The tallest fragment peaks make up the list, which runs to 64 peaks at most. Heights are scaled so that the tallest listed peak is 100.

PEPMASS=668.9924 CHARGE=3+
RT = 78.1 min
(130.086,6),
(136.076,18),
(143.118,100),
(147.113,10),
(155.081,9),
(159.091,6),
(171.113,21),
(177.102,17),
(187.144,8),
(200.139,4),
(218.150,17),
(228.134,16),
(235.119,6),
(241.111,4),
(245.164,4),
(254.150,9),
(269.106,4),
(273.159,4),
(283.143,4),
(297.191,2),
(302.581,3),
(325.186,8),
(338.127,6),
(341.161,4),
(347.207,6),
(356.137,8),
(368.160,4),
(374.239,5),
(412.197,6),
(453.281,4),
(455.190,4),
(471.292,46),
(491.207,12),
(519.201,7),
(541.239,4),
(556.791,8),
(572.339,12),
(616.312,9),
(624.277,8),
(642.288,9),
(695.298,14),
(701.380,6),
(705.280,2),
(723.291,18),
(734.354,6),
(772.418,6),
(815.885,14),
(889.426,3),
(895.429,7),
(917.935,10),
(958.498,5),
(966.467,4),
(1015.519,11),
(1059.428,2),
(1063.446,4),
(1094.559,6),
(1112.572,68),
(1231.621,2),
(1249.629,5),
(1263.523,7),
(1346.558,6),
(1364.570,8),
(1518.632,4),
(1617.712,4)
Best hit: GIGFYSMHPGWAETPGVAK 0.99
Precursor error: -0.5 ppm
Matched intensity: 77%
Cleavages seen: 15 of 18
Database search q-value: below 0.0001
Precursor neutral mass: 2003.955 Da
Residues the ladder does not order: G1-I2, S6-M7, G16-V17
Labelled peaks: a2 at 143.118; y11 at 1112.572; y5 at 471.292; b2 at 171.113; immonium Y at 136.076; y2 at 218.150; b3 at 228.134; y15^2+ at 815.885; y6 at 572.339; y10 at 1015.519; y17^2+ at 917.935; y1 at 147.113; y12-H2O^2+ at 616.312; internal PGV at 254.150; internal PGWAET at 642.288; internal PG at 155.081; internal SMH at 356.137; y11^2+ at 556.791; internal PGVA at 325.186; internal YSMH at 519.201; immonium W at 159.091; internal SMH-H2O at 338.127; y8 at 772.418; y11-H2O at 1094.559; internal HP at 235.119; y14^2+ at 734.354; y1-NH3 at 130.086; internal PGWA at 412.197; y7 at 701.380; y9 at 958.498; y12 at 1249.629; y4 at 374.239; internal GFY at 368.160; internal GFYS at 455.190; internal PGWAE at 541.239; internal PGW at 341.161; internal MH-CO at 241.111; internal MH at 269.106; a3 at 200.139; y16^2+ at 889.426; y12-H2O at 1231.621

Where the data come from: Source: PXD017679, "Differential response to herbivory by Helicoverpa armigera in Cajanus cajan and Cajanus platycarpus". Organism(s): Cajanus cajan. Leaf proteomes of pod borer susceptible Cajanus cajan and resistant wild relative Cajanus platycarpus are compared after Helicoverpa armigera herbivory. The design likely includes control and herbivore-fed leaves at time points such as 96 h. Recorded for this sample: material: leaf. Peptides were generated by digestion with trypsin. The spectra were recorded on Q Exactive HF.